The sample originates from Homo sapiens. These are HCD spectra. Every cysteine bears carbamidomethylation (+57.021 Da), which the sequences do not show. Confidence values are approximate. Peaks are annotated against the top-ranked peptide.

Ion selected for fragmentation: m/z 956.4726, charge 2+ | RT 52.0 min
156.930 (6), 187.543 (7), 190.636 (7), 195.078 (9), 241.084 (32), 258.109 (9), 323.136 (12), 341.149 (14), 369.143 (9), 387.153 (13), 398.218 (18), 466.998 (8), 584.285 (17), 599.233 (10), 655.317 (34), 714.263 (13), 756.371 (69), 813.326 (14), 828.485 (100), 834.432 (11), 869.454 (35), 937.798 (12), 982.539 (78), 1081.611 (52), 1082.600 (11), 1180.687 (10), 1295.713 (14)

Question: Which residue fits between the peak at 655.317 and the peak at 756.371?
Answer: A residue mass of 101.048, that of threonine (T), matches the observed gap of 101.054.

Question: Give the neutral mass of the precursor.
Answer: The value is 1910.931 Da, the product of (m/z − 1.00728) and 2.

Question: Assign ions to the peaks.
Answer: 398.218 (y3 +HNK); 584.285 (y5 +GE); 655.317 (y6 +A); 756.371 (y7 +T); 869.454 (y8 +L); 982.539 (y9 +L); 1081.611 (y10 +V); 1180.687 (y11 +V); 1295.713 (y12 +D); 341.149 (b3-H2O); 599.233 (b5-H2O); 714.263 (b6-H2O); 813.326 (b7-H2O); 258.109 (internal-QE); 369.143 (internal-QEE-H2O); 387.153 (internal-QEE)

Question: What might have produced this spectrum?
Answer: ETQEEDVVLLTAGEHNK (confident)

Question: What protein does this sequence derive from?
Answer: Aspartate--tRNA ligase, mitochondrial (DARS2, Q6PI48), residues 431 to 447.

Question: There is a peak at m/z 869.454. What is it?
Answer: For m/z 869.454, the assignment is y8: the last 8 residues (LTAGEHNK), charge 1+.

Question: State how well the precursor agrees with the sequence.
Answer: +4.4 ppm, based on a calculated m/z of 956.4684.